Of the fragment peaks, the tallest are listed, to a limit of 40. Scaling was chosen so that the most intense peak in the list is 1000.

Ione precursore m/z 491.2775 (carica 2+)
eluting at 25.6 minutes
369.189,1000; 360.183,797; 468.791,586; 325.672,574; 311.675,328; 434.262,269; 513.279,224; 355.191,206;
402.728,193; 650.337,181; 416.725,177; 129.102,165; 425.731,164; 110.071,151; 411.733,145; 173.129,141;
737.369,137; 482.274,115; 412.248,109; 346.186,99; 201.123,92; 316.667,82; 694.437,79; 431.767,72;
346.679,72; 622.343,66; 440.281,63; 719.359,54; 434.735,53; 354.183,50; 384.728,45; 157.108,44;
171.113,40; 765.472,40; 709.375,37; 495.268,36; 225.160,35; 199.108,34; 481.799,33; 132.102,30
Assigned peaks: 132.102 = y(1); 513.279 = b(5); 650.337 = b(6); 325.672 = b(6)^2; 737.369 = b(7); 369.189 = b(7)^2; 425.731 = b(8)^2; 495.268 = b(5)-H2O; 316.667 = b(6)-H2O^2; 719.359 = b(7)-H2O; 360.183 = b(7)-H2O^2; 416.725 = b(8)-H2O^2; 622.343 = a(6); 709.375 = a(7); 482.274 = prec-H2O^2; 173.129 = internal SL-CO; 201.123 = internal SL; 110.071 = imm. H
Matches:
- RPATSHSLL | 99%
Modifications: none; Formula: C42H72N14O13; Monoisotopic mass: 980.5403 Da; Error: +0.1 ppm; Species: Homo sapiens

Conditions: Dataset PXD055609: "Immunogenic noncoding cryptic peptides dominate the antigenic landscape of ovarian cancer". organism=Homo sapiens. Experimental condition: clinical group: metastatic ovarian cancer; extract: HLA class I immunopeptidome. These are peptides measured without any protease digest. Note that the data were acquired on Orbitrap Eclipse with HCD fragmentation.